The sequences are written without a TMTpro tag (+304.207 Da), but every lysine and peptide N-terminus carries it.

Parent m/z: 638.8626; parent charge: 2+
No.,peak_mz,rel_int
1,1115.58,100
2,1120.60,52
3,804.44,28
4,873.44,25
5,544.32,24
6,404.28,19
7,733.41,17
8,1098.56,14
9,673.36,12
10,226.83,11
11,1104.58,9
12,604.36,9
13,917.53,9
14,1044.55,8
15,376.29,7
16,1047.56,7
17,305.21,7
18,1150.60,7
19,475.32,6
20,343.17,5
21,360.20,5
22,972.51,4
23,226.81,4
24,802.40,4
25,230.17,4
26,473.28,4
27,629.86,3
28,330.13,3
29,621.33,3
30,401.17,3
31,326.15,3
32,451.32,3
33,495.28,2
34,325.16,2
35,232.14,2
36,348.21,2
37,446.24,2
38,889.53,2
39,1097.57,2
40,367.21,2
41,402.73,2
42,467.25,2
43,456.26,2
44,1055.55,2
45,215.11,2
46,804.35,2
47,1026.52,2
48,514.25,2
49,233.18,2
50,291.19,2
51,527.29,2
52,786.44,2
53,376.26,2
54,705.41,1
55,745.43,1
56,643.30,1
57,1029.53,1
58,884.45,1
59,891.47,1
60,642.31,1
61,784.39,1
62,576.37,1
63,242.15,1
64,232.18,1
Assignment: VAEEALQGR (prob. 99%)
Calculated mass: 1275.7108 Da
Precursor mass error: -0.1 ppm
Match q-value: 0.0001
Observed mass: 1275.711 Da
Fragment assignments:
y2 232.14
y3 360.20
y4 473.28
y5 544.32
y6 673.36
y7 802.40
y8 873.44
b1 404.28
b2 475.32
b3 604.36
b4 733.41
b5 804.44
b6 917.53
y2-NH3 215.11
y3-NH3 343.17
y4-NH3 456.26
y5-NH3 527.29
b5-H2O 786.44
a1 376.29
a3 576.37
a4 705.41
a6 889.53
precursor-H2O++ 629.86
int(AEE) 330.13
int(AEEA) 401.17
cleaved tag 305.21

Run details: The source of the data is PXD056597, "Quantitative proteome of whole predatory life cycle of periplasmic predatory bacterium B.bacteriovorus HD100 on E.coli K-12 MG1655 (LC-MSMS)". The sample under study is from Bdellovibrio bacteriovorus HD100. Conditions of this sample: strain: HD100 and K-12 MG1655; material: cell pellet; genotype: wild type; medium: Ca/HEPES buffer. The peptides come from proteins digested with trypsin. Instrument for these spectra: Orbitrap Fusion Lumos.